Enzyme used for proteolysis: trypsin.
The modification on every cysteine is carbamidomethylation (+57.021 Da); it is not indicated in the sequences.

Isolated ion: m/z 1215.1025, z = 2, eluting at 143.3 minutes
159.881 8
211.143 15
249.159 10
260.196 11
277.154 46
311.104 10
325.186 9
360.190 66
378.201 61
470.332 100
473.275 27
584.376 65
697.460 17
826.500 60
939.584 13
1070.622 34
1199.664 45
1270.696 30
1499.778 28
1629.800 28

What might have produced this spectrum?
LYTLYM(ox)ENDAEMIEINPLIK [high, 99%]

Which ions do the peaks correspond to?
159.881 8 ?
211.143 15 int(PL)
249.159 10 a2
260.196 11 y2
277.154 46 b2
311.104 10 int(YM(ox))
325.186 9 int(INP)
360.190 66 b3-H2O
378.201 61 b3
470.332 100 y4
473.275 27 b4-H2O
584.376 65 y5
697.460 17 y6
826.500 60 y7
939.584 13 y8
1070.622 34 y9
1199.664 45 y10
1270.696 30 y11
1499.778 28 y13
1629.800 28 ?

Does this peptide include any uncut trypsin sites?
No, none.

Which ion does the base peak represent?
Peak at m/z 470.332, assigned y4: the last 4 residues (PLIK), charge 1+.

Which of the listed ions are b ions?
b2 and b3.